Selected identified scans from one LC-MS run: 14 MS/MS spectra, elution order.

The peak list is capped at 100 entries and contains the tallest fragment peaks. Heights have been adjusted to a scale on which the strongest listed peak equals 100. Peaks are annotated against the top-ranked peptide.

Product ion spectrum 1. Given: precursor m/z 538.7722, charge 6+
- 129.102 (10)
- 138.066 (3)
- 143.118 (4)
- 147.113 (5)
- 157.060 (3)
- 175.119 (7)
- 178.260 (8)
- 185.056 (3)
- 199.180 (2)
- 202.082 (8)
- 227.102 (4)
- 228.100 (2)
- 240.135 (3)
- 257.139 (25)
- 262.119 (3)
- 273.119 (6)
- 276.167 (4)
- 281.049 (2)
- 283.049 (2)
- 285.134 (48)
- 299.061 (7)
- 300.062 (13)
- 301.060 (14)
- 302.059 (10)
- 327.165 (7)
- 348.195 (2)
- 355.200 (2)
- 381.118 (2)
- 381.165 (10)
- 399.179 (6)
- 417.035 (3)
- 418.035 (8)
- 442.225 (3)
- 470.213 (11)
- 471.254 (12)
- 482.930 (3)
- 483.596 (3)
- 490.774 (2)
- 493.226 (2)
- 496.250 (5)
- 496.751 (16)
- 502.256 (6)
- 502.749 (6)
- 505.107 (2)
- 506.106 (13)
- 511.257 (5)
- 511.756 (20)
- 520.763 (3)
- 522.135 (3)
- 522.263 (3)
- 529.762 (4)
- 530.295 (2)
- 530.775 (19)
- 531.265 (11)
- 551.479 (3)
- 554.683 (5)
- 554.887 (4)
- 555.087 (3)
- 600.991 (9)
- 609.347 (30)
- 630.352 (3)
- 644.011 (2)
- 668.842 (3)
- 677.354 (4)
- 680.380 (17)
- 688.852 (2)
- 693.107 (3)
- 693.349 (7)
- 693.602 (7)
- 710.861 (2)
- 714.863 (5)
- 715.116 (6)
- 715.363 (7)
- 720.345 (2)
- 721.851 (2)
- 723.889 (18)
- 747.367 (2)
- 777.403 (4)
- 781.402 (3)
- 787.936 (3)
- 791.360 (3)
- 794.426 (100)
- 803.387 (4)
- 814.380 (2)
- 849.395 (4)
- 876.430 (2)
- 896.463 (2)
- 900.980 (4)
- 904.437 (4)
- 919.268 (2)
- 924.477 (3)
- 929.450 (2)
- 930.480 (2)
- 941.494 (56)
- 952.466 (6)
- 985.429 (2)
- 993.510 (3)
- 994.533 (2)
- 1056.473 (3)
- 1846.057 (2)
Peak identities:
175.12 → y1
276.17 → y2
502.26 → y4
630.35 → y5
896.46 → y7
993.51 → y8
723.89 → y12(2+)
482.93 → y12(3+)
787.94 → y13(2+)
900.98 → y15(2+)
600.99 → y15(3+)
202.08 → b2
273.12 → b3
185.06 → b2-NH3
Leading candidate: SNAVSPTRNEENGAPEKPVEKPHEKPETR (90%)
Molecular formula: C135H219N43O49
Share of listed intensity explained: 10%
Protein match: La-related protein 4 (Larp4, Q8BWW4)

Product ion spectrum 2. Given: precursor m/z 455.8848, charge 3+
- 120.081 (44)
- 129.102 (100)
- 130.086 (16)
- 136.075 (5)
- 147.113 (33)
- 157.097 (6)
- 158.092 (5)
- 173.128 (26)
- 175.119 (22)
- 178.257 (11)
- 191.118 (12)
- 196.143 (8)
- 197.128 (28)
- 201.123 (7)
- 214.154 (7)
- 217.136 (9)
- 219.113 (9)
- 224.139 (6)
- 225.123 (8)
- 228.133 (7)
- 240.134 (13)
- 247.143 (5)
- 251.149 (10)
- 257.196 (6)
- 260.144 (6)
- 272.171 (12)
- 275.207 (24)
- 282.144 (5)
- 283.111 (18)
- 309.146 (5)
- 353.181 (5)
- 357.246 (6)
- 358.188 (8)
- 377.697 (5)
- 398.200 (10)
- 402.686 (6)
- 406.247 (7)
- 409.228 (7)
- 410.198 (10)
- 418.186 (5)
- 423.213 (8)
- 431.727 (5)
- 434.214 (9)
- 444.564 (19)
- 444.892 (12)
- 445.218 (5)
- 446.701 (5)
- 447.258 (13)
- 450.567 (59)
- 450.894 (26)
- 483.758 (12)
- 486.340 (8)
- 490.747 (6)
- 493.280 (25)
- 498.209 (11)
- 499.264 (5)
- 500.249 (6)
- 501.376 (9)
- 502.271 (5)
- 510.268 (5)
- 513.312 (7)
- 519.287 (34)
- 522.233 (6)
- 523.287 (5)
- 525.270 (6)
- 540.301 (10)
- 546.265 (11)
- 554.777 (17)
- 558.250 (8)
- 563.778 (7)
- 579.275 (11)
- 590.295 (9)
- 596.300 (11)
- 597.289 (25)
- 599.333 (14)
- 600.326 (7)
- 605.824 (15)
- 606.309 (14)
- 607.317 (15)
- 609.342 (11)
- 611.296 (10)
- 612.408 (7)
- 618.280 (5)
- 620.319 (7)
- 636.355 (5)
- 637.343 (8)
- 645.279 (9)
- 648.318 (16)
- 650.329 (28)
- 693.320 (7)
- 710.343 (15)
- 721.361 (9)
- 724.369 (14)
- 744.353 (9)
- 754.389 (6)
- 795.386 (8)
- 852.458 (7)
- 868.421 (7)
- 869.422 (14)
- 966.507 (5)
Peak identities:
147.11 → y1
519.29 → y4
260.14 → y4(2+)
650.33 → y5
721.36 → y6
868.42 → y7
558.25 → y9(2+)
418.19 → y10(3+)
251.15 → b2
498.21 → b4
645.28 → b5
129.10 → y1-H2O
130.09 → y1-NH3
120.08 → F immonium
Leading candidate: IHSC(+57.02)FAMTDRK (99%)
Molecular formula: C57H92N18O17S2
Share of listed intensity explained: 26%
Protein match: Acyl-Coenzyme A dehydrogenase family, member 12 (Acad12, D3Z7X0)
Probably co-isolated: QLEKDFNSMKK [z=3] - y2 275.21, y3 406.25, y4 493.28, y5 607.32, y6 754.39

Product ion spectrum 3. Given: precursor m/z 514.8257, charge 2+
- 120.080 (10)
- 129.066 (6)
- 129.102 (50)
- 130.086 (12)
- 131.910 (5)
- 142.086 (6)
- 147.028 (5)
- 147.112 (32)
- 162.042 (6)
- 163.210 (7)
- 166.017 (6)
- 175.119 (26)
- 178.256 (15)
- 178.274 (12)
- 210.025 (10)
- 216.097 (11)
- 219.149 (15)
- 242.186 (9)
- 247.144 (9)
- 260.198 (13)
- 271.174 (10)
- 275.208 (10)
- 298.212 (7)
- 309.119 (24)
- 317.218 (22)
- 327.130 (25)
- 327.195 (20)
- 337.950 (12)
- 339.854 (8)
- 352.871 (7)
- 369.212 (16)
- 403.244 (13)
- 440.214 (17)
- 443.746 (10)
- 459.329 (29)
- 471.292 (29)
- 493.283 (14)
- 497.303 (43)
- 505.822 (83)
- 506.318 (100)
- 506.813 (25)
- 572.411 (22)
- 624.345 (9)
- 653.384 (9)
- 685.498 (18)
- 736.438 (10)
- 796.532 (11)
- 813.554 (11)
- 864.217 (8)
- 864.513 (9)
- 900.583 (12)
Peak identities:
147.11 → y1
275.21 → y2
459.33 → y4
572.41 → y5
685.50 → y6
813.55 → y7
900.58 → y8
216.10 → b2
129.10 → y1-H2O
130.09 → y1-NH3
796.53 → y7-NH3
327.13 → b3-NH3
440.21 → b4-NH3
736.44 → b7-H2O
505.82 → precursor-H2O(2+)
506.32 → precursor-NH3(2+)
242.19 → int LK
298.21 → int LLA
Leading candidate: QSQLLALKK (99%)
Molecular formula: C46H85N13O13
Share of listed intensity explained: 52%
Protein match: CDK5 regulatory subunit-associated protein 3 (Cdk5rap3, Q99LM2)

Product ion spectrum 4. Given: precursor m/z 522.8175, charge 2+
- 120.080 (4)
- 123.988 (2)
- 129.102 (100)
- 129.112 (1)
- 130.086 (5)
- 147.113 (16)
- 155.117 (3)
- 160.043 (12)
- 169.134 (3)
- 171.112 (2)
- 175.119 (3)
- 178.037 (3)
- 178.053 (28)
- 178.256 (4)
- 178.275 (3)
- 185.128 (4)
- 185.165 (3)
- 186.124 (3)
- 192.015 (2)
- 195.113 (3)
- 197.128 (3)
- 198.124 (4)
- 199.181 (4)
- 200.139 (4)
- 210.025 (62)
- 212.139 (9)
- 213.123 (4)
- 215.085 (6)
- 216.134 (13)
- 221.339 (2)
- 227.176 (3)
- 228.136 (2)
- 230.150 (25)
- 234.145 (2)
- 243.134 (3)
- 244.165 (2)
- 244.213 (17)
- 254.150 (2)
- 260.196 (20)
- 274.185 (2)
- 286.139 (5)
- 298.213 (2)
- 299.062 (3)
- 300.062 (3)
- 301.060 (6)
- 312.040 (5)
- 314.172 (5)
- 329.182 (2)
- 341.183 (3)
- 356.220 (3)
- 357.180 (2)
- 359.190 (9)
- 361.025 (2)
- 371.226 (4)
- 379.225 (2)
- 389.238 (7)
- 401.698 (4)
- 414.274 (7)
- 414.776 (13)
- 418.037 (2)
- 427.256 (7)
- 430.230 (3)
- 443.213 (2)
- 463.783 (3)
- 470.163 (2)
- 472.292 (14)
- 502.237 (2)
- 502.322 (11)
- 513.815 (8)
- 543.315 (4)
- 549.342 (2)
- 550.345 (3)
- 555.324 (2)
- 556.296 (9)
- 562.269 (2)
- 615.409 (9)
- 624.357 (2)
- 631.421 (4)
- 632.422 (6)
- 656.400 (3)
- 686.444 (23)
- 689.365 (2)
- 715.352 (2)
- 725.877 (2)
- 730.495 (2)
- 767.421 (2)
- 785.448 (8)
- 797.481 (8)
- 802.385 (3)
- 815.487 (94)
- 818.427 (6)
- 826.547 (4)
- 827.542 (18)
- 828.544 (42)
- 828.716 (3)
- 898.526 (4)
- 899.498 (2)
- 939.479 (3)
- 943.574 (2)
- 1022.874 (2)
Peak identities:
147.11 → y1
260.20 → y2
389.24 → y3
502.32 → y4
615.41 → y5
686.44 → y6
815.49 → y7
943.57 → y8
472.29 → y8(2+)
230.15 → b2
359.19 → b3
430.23 → b4
543.32 → b5
656.40 → b6
785.45 → b7
898.53 → b8
129.10 → y1-H2O
130.09 → y1-NH3
371.23 → y3-H2O
797.48 → y7-H2O
463.78 → y8-NH3(2+)
212.14 → b2-H2O
213.12 → b2-NH3
341.18 → b3-H2O
767.42 → b7-H2O
513.82 → precursor-H2O(2+)
298.21 → int ALL
314.17 → int EAL
329.18 → int KEA
356.22 → int LLE
427.26 → int EALL
Leading candidate: TKEALLELK (99%)
Molecular formula: C47H85N11O15
Share of listed intensity explained: 52%
Protein match: L-gulonolactone oxidase (Gulo, P58710)

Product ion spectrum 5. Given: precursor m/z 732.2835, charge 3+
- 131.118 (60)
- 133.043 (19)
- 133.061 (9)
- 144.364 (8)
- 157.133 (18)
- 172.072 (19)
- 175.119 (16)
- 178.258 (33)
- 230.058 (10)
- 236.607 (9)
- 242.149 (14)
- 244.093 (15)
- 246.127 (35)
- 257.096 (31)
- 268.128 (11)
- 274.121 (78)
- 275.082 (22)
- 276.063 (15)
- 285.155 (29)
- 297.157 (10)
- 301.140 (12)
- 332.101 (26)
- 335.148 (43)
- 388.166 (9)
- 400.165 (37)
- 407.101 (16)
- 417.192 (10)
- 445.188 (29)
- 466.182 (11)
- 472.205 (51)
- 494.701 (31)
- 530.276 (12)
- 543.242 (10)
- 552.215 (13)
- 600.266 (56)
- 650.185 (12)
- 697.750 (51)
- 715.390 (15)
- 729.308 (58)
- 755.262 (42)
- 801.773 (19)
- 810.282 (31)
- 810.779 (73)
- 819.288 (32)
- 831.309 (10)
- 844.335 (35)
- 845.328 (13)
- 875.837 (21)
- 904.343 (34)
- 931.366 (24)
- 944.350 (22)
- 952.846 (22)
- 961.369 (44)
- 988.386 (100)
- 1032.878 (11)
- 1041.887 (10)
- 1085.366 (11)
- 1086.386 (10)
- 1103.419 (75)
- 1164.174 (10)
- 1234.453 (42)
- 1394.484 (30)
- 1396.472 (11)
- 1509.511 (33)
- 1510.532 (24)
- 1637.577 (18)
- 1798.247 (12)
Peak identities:
175.12 → y1
335.15 → y2
472.21 → y3
236.61 → y3(2+)
543.24 → y4
600.27 → y5
729.31 → y6
844.34 → y7
931.37 → y8
466.18 → y8(2+)
988.39 → y9
494.70 → y9(2+)
1103.42 → y10
552.22 → y10(2+)
1234.45 → y11
1394.48 → y12
697.75 → y12(2+)
1509.51 → y13
755.26 → y13(2+)
1637.58 → y14
819.29 → y14(2+)
875.84 → y15(2+)
904.34 → y16(2+)
274.12 → b2
388.17 → b3
445.19 → b4
961.37 → b8
1086.39 → y10-NH3
810.28 → y14-H2O(2+)
810.78 → y14-NH3(2+)
952.85 → y17-NH3(2+)
1032.88 → y18-NH3(2+)
944.35 → b8-NH3
246.13 → a2
417.19 → a4
172.07 → int NG
242.15 → int IQ
244.09 → int QD
275.08 → int C(+57.02)N
276.06 → int DC(+57.02)
285.16 → int NGI
332.10 → int C(+57.02)NG
133.04 → C(cam) immonium
Leading candidate: LC(+57.02)NGIQDC(+57.02)MDGSDEGAHC(+57.02)R (99%)
Molecular formula: C82H131N29O34S4
Share of listed intensity explained: 77%
Protein match: Prolow-density lipoprotein receptor-related protein 1 (Lrp1, Q91ZX7)

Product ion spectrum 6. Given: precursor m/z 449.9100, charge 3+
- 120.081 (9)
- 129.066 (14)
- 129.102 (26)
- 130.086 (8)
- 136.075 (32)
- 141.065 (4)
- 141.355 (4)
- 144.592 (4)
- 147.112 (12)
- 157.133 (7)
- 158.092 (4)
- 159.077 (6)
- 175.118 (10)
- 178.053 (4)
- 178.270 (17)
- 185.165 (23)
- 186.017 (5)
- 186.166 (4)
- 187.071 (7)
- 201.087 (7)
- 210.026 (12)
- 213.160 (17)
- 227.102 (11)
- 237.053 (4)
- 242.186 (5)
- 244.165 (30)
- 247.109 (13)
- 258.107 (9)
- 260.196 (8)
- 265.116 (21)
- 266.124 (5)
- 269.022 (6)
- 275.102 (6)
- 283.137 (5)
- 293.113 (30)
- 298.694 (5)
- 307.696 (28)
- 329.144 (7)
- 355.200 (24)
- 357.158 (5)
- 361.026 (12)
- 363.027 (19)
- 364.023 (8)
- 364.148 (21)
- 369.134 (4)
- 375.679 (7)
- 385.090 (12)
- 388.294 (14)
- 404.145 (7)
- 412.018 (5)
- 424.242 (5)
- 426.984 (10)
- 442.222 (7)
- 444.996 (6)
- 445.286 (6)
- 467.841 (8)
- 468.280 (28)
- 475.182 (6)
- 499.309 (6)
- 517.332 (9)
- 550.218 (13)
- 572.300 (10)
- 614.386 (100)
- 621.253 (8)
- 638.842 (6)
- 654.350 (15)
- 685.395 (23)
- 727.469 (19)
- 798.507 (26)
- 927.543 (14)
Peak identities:
147.11 → y1
260.20 → y2
388.29 → y3
517.33 → y4
614.39 → y5
307.70 → y5(2+)
727.47 → y6
798.51 → y7
927.54 → y8
638.84 → y11(2+)
129.07 → b2
258.11 → b3
550.22 → b5
621.25 → b6
129.10 → y1-H2O
130.09 → y1-NH3
242.19 → y2-H2O
298.69 → y5-H2O(2+)
355.20 → int PEK
364.15 → int YEA
468.28 → int LPEK
136.08 → Y immonium
Leading candidate: AGEYEALPEKLK (99%)
Molecular formula: C61H98N14O20
Share of listed intensity explained: 48%
Protein match: Formimidoyltransferase-cyclodeaminase (Ftcd, Q91XD4)

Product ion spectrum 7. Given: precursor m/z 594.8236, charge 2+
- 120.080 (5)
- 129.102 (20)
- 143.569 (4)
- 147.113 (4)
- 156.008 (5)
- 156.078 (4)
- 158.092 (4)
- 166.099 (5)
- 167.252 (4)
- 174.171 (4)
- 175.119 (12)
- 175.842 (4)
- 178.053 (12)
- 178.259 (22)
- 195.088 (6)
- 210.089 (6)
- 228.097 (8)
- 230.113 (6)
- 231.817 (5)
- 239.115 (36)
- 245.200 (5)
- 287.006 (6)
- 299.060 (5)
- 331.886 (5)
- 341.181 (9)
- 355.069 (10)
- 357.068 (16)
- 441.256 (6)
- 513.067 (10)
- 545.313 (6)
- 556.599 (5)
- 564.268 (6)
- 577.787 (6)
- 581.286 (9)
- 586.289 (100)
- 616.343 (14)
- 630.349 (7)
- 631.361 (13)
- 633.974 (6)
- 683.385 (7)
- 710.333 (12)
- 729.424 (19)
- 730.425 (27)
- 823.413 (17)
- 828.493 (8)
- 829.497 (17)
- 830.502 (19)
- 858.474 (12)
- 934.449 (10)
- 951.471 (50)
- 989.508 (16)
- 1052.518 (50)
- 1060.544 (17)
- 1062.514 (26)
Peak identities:
175.12 → y1
545.31 → y5
616.34 → y6
729.42 → y7
858.47 → y8
989.51 → y9
1060.54 → y10
158.09 → y1-NH3
Leading candidate: KAMEIAEALGR (90%)
Molecular formula: C50H89N15O16S
Share of listed intensity explained: 14%
Probably co-isolated: HTQLEQMFR [z=2] - b2 239.12, y4 581.29, y5 710.33, y6 823.41, y7 951.47, y8 1052.52

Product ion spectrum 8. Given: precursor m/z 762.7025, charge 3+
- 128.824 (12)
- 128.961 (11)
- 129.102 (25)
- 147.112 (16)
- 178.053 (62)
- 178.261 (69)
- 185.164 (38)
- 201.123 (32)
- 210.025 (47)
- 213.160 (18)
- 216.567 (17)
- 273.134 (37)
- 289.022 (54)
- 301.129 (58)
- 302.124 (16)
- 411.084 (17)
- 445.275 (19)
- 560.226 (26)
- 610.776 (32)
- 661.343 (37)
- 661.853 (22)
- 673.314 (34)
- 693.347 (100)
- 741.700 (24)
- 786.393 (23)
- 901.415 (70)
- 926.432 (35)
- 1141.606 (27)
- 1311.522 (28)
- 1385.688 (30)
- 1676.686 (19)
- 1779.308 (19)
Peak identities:
147.11 → y1
445.28 → y4
1141.61 → y11
1385.69 → y13
693.35 → y13(2+)
301.13 → b2
560.23 → b4
673.31 → b5
786.39 → b6
901.42 → b7
129.10 → y1-H2O
661.34 → y13-CH4SO(2+)
273.13 → a2
185.16 → int VI-CO
213.16 → int VI
Leading candidate: HYC(+57.02)VILDPM(+15.99)GPDGKNQLGQK (90%)
Molecular formula: C98H156N28O31S2
Share of listed intensity explained: 52%
Protein match: Major vault protein (Mvp, Q9EQK5)

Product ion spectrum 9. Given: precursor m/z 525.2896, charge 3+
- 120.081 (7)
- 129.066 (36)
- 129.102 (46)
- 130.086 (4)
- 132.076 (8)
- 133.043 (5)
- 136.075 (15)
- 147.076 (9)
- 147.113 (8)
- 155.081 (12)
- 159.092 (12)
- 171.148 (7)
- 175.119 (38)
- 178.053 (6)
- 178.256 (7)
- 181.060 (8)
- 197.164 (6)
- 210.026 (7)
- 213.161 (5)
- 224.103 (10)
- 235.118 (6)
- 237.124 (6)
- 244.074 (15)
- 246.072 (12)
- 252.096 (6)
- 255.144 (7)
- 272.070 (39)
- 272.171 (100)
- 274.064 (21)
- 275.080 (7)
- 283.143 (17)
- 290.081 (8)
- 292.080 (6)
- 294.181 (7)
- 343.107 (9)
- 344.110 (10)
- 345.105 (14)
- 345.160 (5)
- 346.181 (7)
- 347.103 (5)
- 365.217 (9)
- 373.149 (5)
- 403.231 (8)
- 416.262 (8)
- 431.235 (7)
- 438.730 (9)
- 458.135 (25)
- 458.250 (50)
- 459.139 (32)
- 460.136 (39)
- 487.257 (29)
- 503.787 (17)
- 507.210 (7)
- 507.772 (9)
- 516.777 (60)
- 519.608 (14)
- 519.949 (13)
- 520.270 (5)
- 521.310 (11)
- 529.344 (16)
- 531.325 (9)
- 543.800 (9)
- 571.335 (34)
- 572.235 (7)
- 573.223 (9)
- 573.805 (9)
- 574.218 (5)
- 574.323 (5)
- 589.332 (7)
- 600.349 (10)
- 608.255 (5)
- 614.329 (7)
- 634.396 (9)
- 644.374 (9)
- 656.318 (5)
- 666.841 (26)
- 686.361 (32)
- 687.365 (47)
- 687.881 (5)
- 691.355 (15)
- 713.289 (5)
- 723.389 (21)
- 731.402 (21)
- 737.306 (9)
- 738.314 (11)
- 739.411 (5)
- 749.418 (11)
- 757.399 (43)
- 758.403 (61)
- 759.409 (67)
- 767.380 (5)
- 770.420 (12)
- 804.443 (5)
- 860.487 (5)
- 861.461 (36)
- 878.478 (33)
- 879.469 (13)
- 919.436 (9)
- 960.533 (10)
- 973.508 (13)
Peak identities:
175.12 → y1
403.23 → y3
531.33 → y4
691.36 → y5
346.18 → y5(2+)
804.44 → y6
861.46 → y7
431.24 → y7(2+)
960.53 → y8
573.81 → y9(2+)
666.84 → y11(2+)
723.39 → y12(2+)
614.33 → b5
770.42 → b7
519.61 → precursor-NH3(3+)
133.04 → C(cam) immonium
159.09 → W immonium
Leading candidate: KLGEWVGLC(+57.02)KIDR (90%)
Molecular formula: C70H116N20O19S
Share of listed intensity explained: 15%
Protein match: Small ribosomal subunit protein eS12 (Rps12, P63323)

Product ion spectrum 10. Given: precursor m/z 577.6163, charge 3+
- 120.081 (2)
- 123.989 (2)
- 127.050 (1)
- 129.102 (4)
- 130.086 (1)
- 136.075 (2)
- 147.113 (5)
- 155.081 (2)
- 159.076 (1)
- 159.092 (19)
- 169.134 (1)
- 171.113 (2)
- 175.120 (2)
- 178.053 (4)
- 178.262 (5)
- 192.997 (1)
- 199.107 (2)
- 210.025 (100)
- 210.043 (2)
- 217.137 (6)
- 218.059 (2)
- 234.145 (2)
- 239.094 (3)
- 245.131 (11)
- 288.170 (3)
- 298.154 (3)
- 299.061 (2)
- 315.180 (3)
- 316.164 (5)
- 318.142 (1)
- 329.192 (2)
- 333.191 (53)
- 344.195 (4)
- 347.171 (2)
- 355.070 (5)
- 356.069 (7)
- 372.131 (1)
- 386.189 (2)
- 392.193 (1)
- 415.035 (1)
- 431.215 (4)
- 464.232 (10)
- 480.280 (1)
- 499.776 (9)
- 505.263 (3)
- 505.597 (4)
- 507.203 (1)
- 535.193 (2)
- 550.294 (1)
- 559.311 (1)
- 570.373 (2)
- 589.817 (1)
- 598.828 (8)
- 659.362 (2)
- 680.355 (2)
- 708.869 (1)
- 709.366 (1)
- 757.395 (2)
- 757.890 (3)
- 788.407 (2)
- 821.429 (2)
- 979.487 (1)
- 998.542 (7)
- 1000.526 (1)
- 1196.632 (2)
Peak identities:
175.12 → y1
329.19 → y3
659.36 → y6
788.41 → y7
998.54 → y9
499.78 → y9(2+)
550.29 → y10(2+)
1196.63 → y11
598.83 → y11(2+)
680.36 → y12(2+)
708.87 → y13(2+)
757.40 → y14(2+)
505.26 → y14(3+)
218.06 → b2
372.13 → b4
535.19 → b5
386.19 → y7-NH3(2+)
589.82 → y11-H2O(2+)
507.20 → a5
136.08 → Y immonium
505.60 → y14(3+)+i
709.37 → y13(2+)+i
757.89 → y14(2+)+i
Leading candidate: C(+57.02)GPGYPTPLEAMKGPR (90%)
Molecular formula: C75H119N21O22S2
Share of listed intensity explained: 18%
Protein match: Selenium-binding protein 2 (Selenbp2, Q63836)

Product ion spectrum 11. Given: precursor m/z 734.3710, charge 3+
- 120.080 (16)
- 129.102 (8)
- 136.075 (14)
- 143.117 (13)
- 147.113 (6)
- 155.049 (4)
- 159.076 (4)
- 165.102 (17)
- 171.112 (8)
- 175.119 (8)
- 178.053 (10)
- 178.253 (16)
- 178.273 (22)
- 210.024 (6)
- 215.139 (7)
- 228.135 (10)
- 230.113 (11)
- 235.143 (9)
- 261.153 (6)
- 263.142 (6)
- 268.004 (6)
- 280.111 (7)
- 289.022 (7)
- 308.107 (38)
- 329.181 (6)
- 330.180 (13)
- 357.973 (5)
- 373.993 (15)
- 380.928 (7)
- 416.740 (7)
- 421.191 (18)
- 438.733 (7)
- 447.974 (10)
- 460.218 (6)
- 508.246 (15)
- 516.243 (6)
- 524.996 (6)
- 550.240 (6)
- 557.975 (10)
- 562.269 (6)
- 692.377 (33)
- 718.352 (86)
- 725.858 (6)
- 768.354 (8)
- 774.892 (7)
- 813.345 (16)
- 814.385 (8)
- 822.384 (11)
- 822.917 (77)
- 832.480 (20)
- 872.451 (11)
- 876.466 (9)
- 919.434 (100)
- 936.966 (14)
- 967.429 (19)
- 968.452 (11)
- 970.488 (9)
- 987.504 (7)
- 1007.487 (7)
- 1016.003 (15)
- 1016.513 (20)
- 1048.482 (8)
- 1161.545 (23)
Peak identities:
175.12 → y1
832.48 → y6
416.74 → y6(2+)
822.92 → y14(2+)
872.45 → y15(2+)
936.97 → y16(2+)
987.50 → y17(2+)
1016.00 → y18(2+)
171.11 → b2
228.14 → b3
329.18 → b4
1007.49 → y18-NH3(2+)
143.12 → a2
120.08 → F immonium
136.08 → Y immonium
1016.51 → y18(2+)+i
Leading candidate: GLGTEVPGNFQGPDPYRQLR (90%)
Molecular formula: C97H149N29O30
Share of listed intensity explained: 27%
Protein match: Transmembrane protein 205 (Tmem205, Q91XE8)

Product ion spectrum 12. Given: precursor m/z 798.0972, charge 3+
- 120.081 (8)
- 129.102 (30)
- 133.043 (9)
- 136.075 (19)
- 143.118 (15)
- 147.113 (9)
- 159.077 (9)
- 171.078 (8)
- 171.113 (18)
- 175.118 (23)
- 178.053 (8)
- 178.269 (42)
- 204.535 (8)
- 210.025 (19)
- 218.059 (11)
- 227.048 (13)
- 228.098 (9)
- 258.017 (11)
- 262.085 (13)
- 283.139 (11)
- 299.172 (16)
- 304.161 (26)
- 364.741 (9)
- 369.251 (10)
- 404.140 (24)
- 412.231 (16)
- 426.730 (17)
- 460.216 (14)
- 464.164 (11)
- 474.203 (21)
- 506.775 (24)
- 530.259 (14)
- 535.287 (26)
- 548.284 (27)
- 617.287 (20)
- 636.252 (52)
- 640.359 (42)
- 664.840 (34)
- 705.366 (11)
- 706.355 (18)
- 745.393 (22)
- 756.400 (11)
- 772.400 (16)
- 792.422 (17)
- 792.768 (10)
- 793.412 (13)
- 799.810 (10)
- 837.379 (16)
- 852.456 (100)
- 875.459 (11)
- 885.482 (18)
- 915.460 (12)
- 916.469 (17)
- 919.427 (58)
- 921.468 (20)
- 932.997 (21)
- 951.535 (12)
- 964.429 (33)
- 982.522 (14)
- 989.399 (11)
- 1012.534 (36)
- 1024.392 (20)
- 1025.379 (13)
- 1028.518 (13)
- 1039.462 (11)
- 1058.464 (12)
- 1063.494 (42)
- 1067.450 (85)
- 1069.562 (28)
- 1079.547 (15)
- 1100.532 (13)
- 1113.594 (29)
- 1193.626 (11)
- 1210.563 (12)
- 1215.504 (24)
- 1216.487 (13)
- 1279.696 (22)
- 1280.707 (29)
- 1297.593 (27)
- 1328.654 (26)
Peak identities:
175.12 → y1
304.16 → y2
530.26 → y4
617.29 → y5
745.39 → y6
1012.53 → y9
506.78 → y9(2+)
1069.56 → y10
535.29 → y10(2+)
1279.70 → y12
640.36 → y12(2+)
772.40 → b7
885.48 → b8
1113.59 → b10
412.23 → b4-H2O
1193.63 → b11-NH3
792.42 → precursor-NH3(3+)
1280.71 → y12+i
Leading candidate: KMGLVDQLVEPLGPGIKSPEER (90%)
Molecular formula: C105H178N28O33S
Share of listed intensity explained: 25%
Protein match: Trifunctional enzyme subunit alpha, mitochondrial (Hadha, Q8BMS1)

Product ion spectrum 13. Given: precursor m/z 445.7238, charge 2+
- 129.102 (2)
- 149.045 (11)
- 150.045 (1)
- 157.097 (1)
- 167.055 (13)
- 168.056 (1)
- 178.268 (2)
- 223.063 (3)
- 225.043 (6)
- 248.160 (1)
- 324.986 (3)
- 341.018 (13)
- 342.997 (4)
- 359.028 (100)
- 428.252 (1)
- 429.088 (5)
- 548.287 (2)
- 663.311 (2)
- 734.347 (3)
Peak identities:
548.29 → y4
663.31 → y5
734.35 → y6
157.10 → b2
129.10 → a2
Leading candidate: GVADMLER (90%)
Molecular formula: C36H63N11O13S
Share of listed intensity explained: 6%
Protein match: Integrator complex subunit 14 (Ints14, Q8R3P6)

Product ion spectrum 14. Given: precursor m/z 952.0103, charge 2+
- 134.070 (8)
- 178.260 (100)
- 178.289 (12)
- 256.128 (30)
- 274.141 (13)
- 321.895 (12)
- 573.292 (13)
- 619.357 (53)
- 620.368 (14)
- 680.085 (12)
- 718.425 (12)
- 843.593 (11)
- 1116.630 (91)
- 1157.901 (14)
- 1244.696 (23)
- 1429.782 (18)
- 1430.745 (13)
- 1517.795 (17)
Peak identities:
619.36 → y5
718.43 → y6
1116.63 → y10
1244.70 → y11
1429.78 → y13
274.14 → b3
256.13 → b3-H2O
Leading candidate: SSVLSGQQPGLMVPFSLR (90%)
Molecular formula: C84H139N23O25S
Share of listed intensity explained: 52%
Protein match: Protein transport protein Sec24A (Sec24a, Q3U2P1)

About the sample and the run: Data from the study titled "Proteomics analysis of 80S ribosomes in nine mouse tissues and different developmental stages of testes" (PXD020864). The sample material stems from Mus musculus. The study profiles the protein composition of 80S monosomes purified from nine adult mouse tissues to look for tissue-specific ribosome heterogeneity. It also profiles testes at 1, 2, 3 and 4 weeks after birth to follow ribosome composition during testis development. 80S monosomes isolated; proteins extracted in urea buffer, trypsin digested, desalted on tC18 Sep-Pak; nanoLC (Easy-nLC 1200, PepMap C18 trap and 25 cm analytical column) coupled to Orbitrap Fusion Lumos. Sample conditions: material: liver; time: adult; extract: 80S ribosome (monosome) proteins. Enzyme: trypsin. The instrument was Orbitrap Fusion Lumos, and the fragmentation method was HCD.